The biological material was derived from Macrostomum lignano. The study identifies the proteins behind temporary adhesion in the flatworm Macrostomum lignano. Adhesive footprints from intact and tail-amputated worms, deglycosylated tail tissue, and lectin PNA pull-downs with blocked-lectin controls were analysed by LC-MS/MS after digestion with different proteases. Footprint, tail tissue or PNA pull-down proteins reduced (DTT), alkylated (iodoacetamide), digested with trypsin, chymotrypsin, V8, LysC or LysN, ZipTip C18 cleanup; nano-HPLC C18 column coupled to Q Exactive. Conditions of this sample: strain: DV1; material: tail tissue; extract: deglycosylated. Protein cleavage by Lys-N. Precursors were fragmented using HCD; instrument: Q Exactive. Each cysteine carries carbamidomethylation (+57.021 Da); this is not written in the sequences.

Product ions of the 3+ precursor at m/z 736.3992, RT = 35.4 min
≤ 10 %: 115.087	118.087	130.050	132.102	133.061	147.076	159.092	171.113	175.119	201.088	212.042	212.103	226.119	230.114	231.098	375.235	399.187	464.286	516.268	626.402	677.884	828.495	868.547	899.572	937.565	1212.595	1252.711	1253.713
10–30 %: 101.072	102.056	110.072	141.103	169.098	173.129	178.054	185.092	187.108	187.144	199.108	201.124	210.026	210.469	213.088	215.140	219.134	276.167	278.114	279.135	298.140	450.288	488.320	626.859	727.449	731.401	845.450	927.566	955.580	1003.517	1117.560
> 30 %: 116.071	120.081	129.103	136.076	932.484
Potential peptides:
  KTRIIDTVYNASNNELVRT (prob. 99%)
PTMs: none | Theoretical neutral mass: 2206.1706 Da | Mass error: +2.3 ppm | Backbone bonds with an ion: 11 of 18 | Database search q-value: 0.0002 | Neutral mass: 2206.176 Da
Ions assigned:
- Imm-Y, 136.08
- y8, 932.48
- b8, 927.57
- y7, 845.45
- y2, 276.17
- y9, 1003.52
- y6, 731.40
- y1-H2O, 102.06
- y10, 1117.56
- y4, 488.32
- b6, 727.45
- b8(2+), 464.29
- y3, 375.24
- b7, 828.50
- a8, 899.57